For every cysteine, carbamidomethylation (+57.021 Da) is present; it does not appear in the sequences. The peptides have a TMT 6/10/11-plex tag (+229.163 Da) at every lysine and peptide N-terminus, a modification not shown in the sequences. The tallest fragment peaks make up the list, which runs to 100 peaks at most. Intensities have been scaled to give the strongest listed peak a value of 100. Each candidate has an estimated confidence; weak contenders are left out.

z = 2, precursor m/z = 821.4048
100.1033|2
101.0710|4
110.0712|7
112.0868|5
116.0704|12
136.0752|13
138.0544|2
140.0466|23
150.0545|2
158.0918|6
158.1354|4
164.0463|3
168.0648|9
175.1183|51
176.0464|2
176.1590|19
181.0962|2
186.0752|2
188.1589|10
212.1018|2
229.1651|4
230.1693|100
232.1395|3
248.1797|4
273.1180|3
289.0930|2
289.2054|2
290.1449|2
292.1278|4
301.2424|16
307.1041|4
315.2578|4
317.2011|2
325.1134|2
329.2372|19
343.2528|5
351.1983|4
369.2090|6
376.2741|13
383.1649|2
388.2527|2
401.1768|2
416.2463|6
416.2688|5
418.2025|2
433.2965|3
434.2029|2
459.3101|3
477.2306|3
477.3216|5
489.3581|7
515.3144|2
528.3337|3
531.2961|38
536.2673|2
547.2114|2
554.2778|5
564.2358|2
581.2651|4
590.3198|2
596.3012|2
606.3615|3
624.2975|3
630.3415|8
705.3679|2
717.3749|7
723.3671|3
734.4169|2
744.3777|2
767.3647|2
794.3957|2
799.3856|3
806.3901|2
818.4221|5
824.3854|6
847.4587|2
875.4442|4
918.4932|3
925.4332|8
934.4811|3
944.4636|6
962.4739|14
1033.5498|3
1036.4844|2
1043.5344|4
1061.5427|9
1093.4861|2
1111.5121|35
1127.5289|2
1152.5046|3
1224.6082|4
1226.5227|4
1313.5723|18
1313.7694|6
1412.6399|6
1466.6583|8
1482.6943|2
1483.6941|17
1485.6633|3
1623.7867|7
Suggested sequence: VSDWTGSVYQDR - confident, 99%
PTMs: only the fixed ones; Chemical formula: C69[13C]4H109N18[15N]O24; Calculated mass: 1640.7997 Da; Mass error: -2.9 ppm; Bonds covered: 11 of 11; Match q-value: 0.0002; Taxon: Nematostella vectensis; Measured neutral mass: 1640.795 Da
Fragment assignments:
101.0710  Imm-Q
112.0868  Imm-R-NH3
136.0752  Imm-Y
158.0918  y1-NH3+
175.1183  y1+
230.1693  cleaved tag
273.1180  y2-NH3+
290.1449  y2+
292.1278  YQ internal
301.2424  a1+
329.2372  b1+
401.1768  y3-NH3+
416.2688  b2+
418.2025  y3+
531.2961  b3+
564.2358  y4-NH3+
581.2651  y4+
717.3749  b4+
767.3647  y6+
818.4221  b5+
824.3854  y7+
875.4442  b6+
925.4332  y8+
934.4811  a7+
944.4636  b7-H2O+
962.4739  b7+
1033.5498  a8+
1043.5344  b8-H2O+
1061.5427  b8+
1111.5121  y9+
1224.6082  b9+
1313.5723  y11+

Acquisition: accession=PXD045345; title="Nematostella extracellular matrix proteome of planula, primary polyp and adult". Sample source (organism): Nematostella vectensis. Experimental condition: material: decellularized mesoglea (extracellular matrix). Cleavage enzyme: trypsin. MS/MS acquired on Q Exactive.